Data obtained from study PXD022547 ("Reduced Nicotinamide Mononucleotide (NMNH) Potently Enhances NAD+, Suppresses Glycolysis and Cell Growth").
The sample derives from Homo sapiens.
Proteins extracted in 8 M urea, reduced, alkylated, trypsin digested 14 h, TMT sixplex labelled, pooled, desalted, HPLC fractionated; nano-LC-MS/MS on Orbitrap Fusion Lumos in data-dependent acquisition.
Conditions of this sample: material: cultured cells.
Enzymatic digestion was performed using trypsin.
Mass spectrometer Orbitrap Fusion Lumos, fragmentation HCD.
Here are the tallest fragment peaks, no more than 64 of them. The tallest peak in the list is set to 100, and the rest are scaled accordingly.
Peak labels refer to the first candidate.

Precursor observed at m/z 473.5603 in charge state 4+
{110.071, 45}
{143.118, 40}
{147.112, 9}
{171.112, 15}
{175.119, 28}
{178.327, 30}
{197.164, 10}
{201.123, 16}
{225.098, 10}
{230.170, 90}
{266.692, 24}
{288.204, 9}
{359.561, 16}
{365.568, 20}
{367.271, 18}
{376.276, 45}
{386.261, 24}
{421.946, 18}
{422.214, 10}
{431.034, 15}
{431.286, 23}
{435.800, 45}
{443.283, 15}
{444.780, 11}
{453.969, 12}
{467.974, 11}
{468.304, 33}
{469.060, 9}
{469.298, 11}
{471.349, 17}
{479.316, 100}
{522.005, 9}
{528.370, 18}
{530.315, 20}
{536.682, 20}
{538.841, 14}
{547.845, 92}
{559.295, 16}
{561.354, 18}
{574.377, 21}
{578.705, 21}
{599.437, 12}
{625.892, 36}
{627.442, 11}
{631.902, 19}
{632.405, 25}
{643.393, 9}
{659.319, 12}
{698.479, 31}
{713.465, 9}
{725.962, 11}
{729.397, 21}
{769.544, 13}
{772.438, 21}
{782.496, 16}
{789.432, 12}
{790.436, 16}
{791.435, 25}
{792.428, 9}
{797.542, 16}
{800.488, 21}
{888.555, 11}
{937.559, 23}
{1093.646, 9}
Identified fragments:
376.276  y1 +K[TMT6plex]
367.271  y2++ +K[TMT6plex]
435.800  y3++ +H
479.316  y4++ +S
547.845  y5++ +H
365.568  y5+++
625.892  y7++ +GV
536.682  y8+++ +K[TMT6plex]
574.377  y9+++ +L
431.034  y9++++
171.112  b2 +AV
698.479  b5 +LK[TMT6plex]G
797.542  b6 +V
538.841  y5-H2O++
143.118  a2
469.060  prec-H2O++++
225.098  internal-HS
471.349  internal-LK[TMT6plex]
528.370  internal-LK[TMT6plex]G
627.442  internal-VLK[TMT6plex]G
110.071  imm H
230.170  tag ion
431.286  y9++++ iso1
ID: AVLK[TMT6plex]GVHSHK[TMT6plex]K[TMT6plex]
How sure: 0.99
Elemental formula: C78[13C]12H154N21[15N]3O19 | Monoisotopic mass: 1890.2136 Da | Mass error: -0.8 ppm | Backbone bonds with an ion: 9 of 10 | From protein: Large ribosomal subunit protein uL23 (RPL23A, P62750) | Position in protein: 27-37